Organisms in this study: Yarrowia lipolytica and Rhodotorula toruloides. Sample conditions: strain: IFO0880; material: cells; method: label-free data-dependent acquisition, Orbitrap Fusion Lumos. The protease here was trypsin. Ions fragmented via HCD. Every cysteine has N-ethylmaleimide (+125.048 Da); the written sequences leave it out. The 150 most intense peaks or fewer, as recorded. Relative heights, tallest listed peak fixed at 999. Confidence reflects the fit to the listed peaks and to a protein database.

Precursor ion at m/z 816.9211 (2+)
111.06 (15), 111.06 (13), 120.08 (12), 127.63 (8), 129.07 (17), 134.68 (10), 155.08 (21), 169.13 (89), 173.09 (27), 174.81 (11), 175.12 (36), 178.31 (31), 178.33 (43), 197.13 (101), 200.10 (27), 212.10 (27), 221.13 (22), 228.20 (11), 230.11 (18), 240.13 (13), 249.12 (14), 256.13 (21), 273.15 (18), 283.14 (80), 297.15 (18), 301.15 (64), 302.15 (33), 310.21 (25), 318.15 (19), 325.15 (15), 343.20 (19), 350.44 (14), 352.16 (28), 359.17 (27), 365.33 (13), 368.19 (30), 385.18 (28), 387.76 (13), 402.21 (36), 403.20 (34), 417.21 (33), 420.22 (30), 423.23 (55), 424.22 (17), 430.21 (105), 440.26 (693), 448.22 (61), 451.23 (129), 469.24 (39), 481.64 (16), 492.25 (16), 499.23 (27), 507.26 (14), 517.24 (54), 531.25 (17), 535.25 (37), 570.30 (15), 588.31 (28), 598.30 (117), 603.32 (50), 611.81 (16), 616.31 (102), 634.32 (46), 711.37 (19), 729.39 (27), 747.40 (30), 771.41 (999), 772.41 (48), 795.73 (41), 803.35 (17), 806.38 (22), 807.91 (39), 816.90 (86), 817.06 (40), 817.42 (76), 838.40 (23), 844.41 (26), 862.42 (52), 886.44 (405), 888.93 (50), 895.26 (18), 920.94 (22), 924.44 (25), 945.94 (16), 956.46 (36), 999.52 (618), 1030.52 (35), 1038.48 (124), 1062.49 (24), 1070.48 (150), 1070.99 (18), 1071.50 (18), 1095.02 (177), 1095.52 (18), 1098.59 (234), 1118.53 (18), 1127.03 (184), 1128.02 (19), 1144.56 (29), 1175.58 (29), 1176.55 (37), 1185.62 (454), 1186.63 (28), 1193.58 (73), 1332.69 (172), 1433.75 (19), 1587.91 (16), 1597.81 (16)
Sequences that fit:
1. AGATFSVIDPAYPPAR | high
Theoretical neutral mass: 1631.8308 Da
Precursor mass error: -1.9 ppm
Intensity explained: 66%
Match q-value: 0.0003
Measured neutral mass: 1631.828 Da
Residues the ladder does not order: A1-G2, P10-A11, P14-A15
Peak labels: 111.06 (b2-H2O), 120.08 (immonium F), 129.07 (b2), 155.08 (int AT-H2O), 173.09 (int AT), 175.12 (y1), 200.10 (b3), 212.10 (int GAT-H2O), 221.13 (int TF-CO), 230.11 (int GAT), 249.12 (int TF), 273.15 (a4), 283.14 (b4-H2O), 301.15 (b4), 343.20 (y3), 420.22 (a5), 423.23 (y4-NH3), 430.21 (b5-H2O), 440.26 (y4), 448.22 (b5), 507.26 (a6), 517.24 (b6-H2O), 535.25 (b6), 603.32 (y5), 616.31 (b7-H2O), 634.32 (b7), 729.39 (b8-H2O), 747.40 (b8), 771.41 (y7), 772.41 (y7 M+1), 844.41 (b9-H2O), 862.42 (b9), 886.44 (y8), 999.52 (y9), 1030.52 (b11), 1098.59 (y10), 1175.58 (b12-H2O), 1185.62 (y11), 1186.63 (y11 M+1), 1193.58 (b12), 1332.69 (y12), 1433.75 (y13)